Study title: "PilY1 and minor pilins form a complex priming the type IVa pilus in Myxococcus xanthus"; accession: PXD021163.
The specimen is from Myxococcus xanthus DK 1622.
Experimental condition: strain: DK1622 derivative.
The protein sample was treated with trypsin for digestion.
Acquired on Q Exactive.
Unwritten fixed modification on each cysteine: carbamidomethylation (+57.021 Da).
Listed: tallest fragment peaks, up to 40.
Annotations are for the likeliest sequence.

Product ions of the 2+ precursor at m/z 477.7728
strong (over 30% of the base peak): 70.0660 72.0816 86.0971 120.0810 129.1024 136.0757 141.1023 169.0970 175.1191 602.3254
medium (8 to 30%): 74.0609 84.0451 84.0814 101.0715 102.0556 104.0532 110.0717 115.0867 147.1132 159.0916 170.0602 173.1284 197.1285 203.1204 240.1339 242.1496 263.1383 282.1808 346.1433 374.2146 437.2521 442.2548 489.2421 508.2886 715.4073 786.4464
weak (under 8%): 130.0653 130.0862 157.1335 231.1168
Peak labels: 175.1191 y1 +R; 374.2146 y4 +AAG; 489.2421 y5 +D; 602.3254 y6 +L; 715.4073 y7 +L; 786.4464 y8 +A; 442.2548 y9^2 +P; 169.0970 b2 +AP; 240.1339 b3 +A; 141.1023 a2; 282.1808 int(PAL); 70.0660 immonium P; 86.0971 immonium L/I
Candidate sequences:
#1 APALLDAAGR (prob. 99%)
Mods: none
Formula: C41H71N13O13
Monoisotopic mass: 953.5294 Da
Explained intensity: 52%
Cleavages seen: 7 of 9
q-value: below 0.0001
Source protein: Cobalt-zinc-cadmium resistance protein (MXAN_0985, Q1DDM7)
Protein positions: 46-55
Neutral mass: 953.531 Da